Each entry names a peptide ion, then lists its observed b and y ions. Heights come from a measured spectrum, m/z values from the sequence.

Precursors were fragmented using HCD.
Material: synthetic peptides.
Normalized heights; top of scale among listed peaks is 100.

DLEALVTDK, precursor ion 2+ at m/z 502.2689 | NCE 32
	888.504;1 = y8
	775.420;100 = y7
	646.377;77 = y6
	575.340;33 = y5
	542.282;2 = b5
	462.256;40 = y4
	444.755;1 = y8(2+)
	429.198;11 = b4
	388.213;1 = y7(2+)
	363.187;74 = y3
	358.161;22 = b3
	288.174;1 = y5(2+)
	262.140;20 = y2
	229.118;73 = b2
	147.113;12 = y1

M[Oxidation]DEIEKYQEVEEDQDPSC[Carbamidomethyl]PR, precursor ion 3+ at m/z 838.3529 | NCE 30
	1331.553;3 = y11
	1281.567;4 = b10
	1232.485;13 = y10
	1183.508;4 = y19(2+)
	1182.498;8 = b9
	1103.442;14 = y9
	1053.456;7 = b8
	974.400;16 = y8
	859.373;14 = y7
	731.314;16 = y6
	634.239;6 = b5
	616.287;100 = y5
	591.753;9 = b9(2+)
	519.234;3 = y4
	505.196;8 = b4
	392.112;19 = b3
	308.647;7 = y5(2+)
	272.172;16 = y2
	263.070;14 = b2
	175.119;2 = y1

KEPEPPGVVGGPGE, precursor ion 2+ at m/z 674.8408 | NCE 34
	1201.621;1 = b13
	1091.537;1 = y12
	1047.547;15 = b11
	990.525;5 = b10
	933.504;10 = b9
	865.441;29 = y10
	834.436;12 = b8
	768.389;7 = y9
	735.367;3 = b7
	671.336;1 = y8
	614.314;1 = y7
	601.314;1 = b13(2+)
	581.293;2 = b5
	572.803;1 = b12(2+)
	524.277;3 = b11(2+)
	515.246;11 = y6
	495.766;1 = b10(2+)
	484.240;22 = b4
	417.721;2 = b8(2+)
	416.178;16 = y5
	368.187;3 = b7(2+)
	359.156;25 = y4
	355.198;6 = b3
	302.135;100 = y3
	258.145;8 = b2
	205.082;6 = y2
	148.060;5 = y1

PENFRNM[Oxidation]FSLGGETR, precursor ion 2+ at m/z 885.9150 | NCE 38
	866.437;24 = y8
	772.867;3 = y13(2+)
	758.358;11 = b6
	719.368;21 = y7
	644.315;21 = b5
	632.336;17 = y6
	519.252;18 = y5
	488.214;9 = b4
	462.231;4 = y4
	341.146;29 = b3
	276.167;100 = y2
	227.103;32 = b2
	175.119;50 = y1

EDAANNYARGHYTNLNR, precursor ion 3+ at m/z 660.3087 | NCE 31
	974.480;7 = y8
	925.438;21 = y16(2+)
	867.925;56 = y15(2+)
	832.406;77 = y14(2+)
	796.887;100 = y13(2+)
	780.400;35 = y6
	739.866;61 = y12(2+)
	682.845;35 = y11(2+)
	617.337;32 = y5
	601.313;26 = y10(2+)
	600.263;5 = b11(2+)
	565.794;11 = y9(2+)
	516.289;11 = y4
	487.744;1 = y8(2+)
	459.233;1 = y7(2+)
	402.246;2 = y3
	387.151;4 = b4
	316.114;22 = b3
	289.162;2 = y2
	245.077;29 = b2
	175.119;12 = y1

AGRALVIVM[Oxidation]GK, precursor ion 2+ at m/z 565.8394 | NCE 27
	984.566;9 = b10
	927.544;47 = b9
	846.512;5 = y8
	780.509;100 = b8
	681.441;76 = b7
	568.357;24 = b6
	563.322;18 = y5
	469.288;7 = b5
	450.238;39 = y4
	390.758;8 = b8(2+)
	351.170;61 = y3
	285.167;7 = b3
	204.134;65 = y2
	147.113;74 = y1

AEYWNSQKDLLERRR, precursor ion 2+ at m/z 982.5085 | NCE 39
	1235.569;3 = b10
	1122.485;15 = b9
	895.453;7 = b14(2+)
	882.469;5 = y13(2+)
	842.532;10 = y6
	751.305;4 = b6
	664.273;5 = b5
	550.230;7 = b4
	543.331;2 = y8(2+)
	487.321;8 = y3
	364.150;30 = b3
	331.220;10 = y2
	201.087;40 = b2
	175.119;100 = y1